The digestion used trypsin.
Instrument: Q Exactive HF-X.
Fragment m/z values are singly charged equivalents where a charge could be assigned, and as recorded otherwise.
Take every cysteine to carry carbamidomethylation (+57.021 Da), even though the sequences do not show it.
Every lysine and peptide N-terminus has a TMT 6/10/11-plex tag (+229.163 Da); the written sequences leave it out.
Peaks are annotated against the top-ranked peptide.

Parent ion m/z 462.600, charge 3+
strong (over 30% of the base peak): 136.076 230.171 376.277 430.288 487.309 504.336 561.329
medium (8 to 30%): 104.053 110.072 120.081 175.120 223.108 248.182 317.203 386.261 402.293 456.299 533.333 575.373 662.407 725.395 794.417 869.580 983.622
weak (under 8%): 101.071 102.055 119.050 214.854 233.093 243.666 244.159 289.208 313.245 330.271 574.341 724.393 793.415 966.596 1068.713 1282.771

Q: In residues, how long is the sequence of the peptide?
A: Peptide length = 8 residues.

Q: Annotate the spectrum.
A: 376.28 y1 +K, 504.34 y2 +Q, 575.37 y3 +A, 662.41 y4 +S, 317.20 b1 +S, 430.29 b2 +L, 561.33 b3 +M, 724.39 b4 +Y, 487.31 y2-NH3, 244.16 y2-NH3++, 793.42 b5-H2O, 289.21 a1, 402.29 a2, 533.33 a3, 101.07 immonium Q, 104.05 immonium M, 136.08 immonium Y, 230.17 whole tag

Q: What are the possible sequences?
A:
1) SLMYSAQK [very strong]

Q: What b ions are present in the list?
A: b1, b2, b3 and b4.

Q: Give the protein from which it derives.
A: 1-phosphatidylinositol 4,5-bisphosphate phosphodiesterase gamma-1 (PLCG1, P19174), residues 219 to 226.